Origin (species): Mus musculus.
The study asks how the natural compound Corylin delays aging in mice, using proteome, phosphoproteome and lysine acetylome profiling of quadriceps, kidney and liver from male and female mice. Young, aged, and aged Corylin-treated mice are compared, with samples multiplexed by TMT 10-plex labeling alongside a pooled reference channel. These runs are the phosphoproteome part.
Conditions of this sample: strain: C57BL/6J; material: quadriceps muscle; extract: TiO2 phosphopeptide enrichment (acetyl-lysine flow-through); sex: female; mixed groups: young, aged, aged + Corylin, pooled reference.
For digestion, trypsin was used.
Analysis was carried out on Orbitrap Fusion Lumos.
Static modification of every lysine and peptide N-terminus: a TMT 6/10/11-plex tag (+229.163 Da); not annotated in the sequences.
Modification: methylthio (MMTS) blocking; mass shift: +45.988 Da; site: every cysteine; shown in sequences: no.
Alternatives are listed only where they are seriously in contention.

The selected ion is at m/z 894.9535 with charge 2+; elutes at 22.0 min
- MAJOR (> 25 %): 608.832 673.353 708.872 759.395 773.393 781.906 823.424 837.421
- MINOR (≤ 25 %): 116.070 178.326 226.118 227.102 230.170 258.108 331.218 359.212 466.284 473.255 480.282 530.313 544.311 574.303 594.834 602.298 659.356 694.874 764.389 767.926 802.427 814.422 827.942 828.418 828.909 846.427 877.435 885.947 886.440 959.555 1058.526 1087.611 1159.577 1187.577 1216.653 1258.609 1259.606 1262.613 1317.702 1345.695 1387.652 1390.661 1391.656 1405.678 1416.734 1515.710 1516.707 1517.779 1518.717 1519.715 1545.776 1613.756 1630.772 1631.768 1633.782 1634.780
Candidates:
- Q[+0.9840]NEKQEEAEQP (high, 98%)
Modified residues: deamidation on Q1 | Elemental formula: C69[13C]8H123N17[15N]2O29 | Calculated monoisotopic mass: 1787.8943 Da | Mass error: -1.0 ppm | Share of listed intensity explained: 67% | Neutral mass: 1787.892 Da
Assignments:
| m/z | ion |
|---|---|
| 116.07 | y1+ |
| 226.12 | y2-H2O+ |
| 227.10 | y2-NH3+ |
| 230.17 | intact tag |
| 258.11 | internal QE |
| 331.22 | a1+ |
| 359.21 | b1+ |
| 473.26 | b2+ |
| 544.31 | b5++ |
| 574.30 | a3+ |
| 602.30 | b3+ |
| 608.83 | b6++ |
| 673.35 | b7++ |
| 708.87 | b8++ |
| 764.39 | b9-H2O++ |
| 773.39 | b9++ |
| 828.42 | b10-H2O++ |
| 828.91 | b10-NH3++ |
| 837.42 | b10++ |
| 885.95 | p-H2O++ |
| 886.44 | p-NH3++ |
| 959.56 | b4+ |
| 1087.61 | b5+ |
| 1216.65 | b6+ |
| 1317.70 | a7+ |
| 1345.70 | b7+ |
| 1416.73 | b8+ |
| 1517.78 | a9+ |
| 1545.78 | b9+ |